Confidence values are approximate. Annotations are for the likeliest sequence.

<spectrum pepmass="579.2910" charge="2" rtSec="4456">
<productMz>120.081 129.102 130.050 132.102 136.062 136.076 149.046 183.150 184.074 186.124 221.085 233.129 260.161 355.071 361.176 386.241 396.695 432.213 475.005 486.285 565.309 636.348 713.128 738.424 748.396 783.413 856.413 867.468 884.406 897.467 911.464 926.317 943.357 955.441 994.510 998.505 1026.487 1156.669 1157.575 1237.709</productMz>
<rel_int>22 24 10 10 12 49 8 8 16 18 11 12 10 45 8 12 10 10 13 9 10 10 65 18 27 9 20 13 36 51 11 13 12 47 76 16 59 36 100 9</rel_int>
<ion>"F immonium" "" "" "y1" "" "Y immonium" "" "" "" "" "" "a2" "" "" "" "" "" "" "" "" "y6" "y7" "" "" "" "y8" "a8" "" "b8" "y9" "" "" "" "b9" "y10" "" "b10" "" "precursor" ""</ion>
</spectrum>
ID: YPNFAGPHAAL
Confidence: 0.99
Modified residues: none; Molecular formula: C55H76N14O14; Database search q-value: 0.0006; Protein match: Eukaryotic translation initiation factor 2A (EIF2A, Q9BY44); Residues: 203-213; Species: Homo sapiens; Measured neutral mass: 1156.567 Da

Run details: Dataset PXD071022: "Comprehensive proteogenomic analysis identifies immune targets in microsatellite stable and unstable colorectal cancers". The sample is from Homo sapiens. Recorded for this sample: material: primary tumor tissue (colon); clinical group: gastrointestinal stromal tumor; extract: HLA class I peptides (W6/32 immunoprecipitation). Digestion protocol: none (no protease). Mass spectrometer used: Orbitrap Ascend.